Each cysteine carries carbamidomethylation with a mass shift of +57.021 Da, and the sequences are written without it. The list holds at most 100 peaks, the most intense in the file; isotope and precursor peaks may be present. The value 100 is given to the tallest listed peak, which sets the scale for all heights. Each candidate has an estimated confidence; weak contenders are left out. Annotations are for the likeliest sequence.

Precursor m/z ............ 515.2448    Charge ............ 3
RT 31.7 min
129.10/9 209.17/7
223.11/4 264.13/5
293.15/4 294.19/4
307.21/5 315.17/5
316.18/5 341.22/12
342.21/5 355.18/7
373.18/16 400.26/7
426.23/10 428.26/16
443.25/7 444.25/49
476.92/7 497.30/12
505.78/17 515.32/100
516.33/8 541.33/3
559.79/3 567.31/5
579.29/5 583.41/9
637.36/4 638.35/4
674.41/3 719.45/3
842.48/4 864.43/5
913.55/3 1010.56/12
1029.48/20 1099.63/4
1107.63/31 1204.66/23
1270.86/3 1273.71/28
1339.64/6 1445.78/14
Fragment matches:
* 129.10 = y(1)-H2O
* 341.22 = y(3)
* 505.78 = y(9)++
* 567.31 = y(5)
* 842.48 = y(7)
* 1010.56 = y(9)
* 1107.63 = y(10)
* 1204.66 = y(11)
* 1273.71 = y(12)-H3PO4
Candidates, best first:
1. DGS(ph)PPPAFKPEPPK [99%]
PTMs: phosphorylation on S3 | Molecular formula: C68H103N16O23P | Mass error: +0.4 ppm | Backbone bonds with an ion: 6 of 13 | Measured neutral mass: 1542.713 Da

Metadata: Origin (species): Rattus rattus. Sample conditions: material: liver. Cleaved with trypsin. Which instrument? TripleTOF 5600.